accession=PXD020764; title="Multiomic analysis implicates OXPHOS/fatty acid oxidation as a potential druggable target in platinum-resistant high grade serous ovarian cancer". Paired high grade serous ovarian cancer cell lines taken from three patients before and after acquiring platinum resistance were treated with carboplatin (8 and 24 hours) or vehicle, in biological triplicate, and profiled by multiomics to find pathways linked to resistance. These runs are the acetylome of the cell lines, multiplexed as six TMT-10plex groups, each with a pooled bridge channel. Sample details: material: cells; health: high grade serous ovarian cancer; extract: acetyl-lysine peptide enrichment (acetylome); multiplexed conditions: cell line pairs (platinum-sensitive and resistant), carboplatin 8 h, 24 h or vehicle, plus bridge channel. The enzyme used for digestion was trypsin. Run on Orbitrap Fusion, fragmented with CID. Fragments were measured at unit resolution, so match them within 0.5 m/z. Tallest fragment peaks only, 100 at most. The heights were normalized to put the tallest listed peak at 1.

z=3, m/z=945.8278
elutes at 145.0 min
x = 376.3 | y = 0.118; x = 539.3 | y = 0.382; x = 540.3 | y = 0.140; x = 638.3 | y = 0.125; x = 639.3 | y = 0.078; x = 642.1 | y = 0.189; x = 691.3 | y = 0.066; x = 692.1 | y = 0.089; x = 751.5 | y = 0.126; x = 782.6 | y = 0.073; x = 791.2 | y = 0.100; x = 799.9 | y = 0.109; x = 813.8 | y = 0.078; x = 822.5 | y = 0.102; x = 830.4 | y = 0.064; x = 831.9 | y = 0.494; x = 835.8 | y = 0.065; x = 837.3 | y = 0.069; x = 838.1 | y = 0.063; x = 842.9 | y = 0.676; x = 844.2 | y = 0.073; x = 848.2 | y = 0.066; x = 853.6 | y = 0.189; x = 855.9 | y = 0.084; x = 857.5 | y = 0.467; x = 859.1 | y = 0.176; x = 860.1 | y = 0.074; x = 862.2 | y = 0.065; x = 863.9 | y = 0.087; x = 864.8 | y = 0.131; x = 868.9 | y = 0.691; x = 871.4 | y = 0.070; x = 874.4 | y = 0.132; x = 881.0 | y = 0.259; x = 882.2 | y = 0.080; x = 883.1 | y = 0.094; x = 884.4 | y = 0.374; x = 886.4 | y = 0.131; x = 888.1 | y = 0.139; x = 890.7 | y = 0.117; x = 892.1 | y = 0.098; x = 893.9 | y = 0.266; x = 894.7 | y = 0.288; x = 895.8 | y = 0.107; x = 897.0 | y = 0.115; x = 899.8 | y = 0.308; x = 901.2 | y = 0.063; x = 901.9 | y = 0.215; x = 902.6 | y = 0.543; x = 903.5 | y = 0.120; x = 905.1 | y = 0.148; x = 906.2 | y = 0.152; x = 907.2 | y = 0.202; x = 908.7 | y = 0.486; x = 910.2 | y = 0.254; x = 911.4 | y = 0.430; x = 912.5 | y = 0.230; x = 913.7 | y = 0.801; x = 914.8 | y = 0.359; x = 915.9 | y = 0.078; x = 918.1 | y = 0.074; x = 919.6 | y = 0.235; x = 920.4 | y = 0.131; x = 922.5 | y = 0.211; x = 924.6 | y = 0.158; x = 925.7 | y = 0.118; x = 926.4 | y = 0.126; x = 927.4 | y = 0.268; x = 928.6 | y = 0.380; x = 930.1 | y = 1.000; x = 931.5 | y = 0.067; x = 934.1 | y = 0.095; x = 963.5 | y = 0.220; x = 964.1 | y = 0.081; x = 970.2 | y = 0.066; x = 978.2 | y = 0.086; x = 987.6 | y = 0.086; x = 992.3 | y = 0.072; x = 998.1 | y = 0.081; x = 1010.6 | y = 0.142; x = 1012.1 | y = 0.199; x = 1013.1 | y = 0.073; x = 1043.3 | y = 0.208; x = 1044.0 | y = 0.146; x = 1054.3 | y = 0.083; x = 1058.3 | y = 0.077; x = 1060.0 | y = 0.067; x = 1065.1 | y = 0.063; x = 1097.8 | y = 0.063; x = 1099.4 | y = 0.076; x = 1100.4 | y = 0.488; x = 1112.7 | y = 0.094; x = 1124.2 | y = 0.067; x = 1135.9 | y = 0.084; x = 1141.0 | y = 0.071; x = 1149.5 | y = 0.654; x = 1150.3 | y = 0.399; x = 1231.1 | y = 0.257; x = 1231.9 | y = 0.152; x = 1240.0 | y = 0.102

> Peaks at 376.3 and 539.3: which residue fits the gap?
Measured gap 163.0 versus residue mass 163.1: a match to tyrosine (Y).

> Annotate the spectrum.
mz,ion
376.3,y1+ +K[TMT6plex]
539.3,y2+ +Y
638.3,y3+ +V
751.5,y4+ +L
911.4,y5+ +C[Carbamidomethyl]
1010.6,y6+ +V
642.1,b9++
691.3,b10++ +V
913.7,b14++
1043.3,b16++ +VC[Carbamidomethyl]
1149.5,b18++ +LV
853.6,b6+ or y12-H2O++
540.3,y2+ isotope
912.5,y5+ isotope

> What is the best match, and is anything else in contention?
[TMT6plex]-HSDGNLC[Carbamidomethyl]VK[Acetyl]VTDDLVC[Carbamidomethyl]LVYK[TMT6plex]
Confidence in the match: 99%

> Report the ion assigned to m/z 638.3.
m/z 638.3 corresponds to y3+, i.e. the last 3 residues (VYK), charge 1+.

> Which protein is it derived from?
Signal recognition particle 9 kDa protein (SRP9, P49458), residues 33 to 52.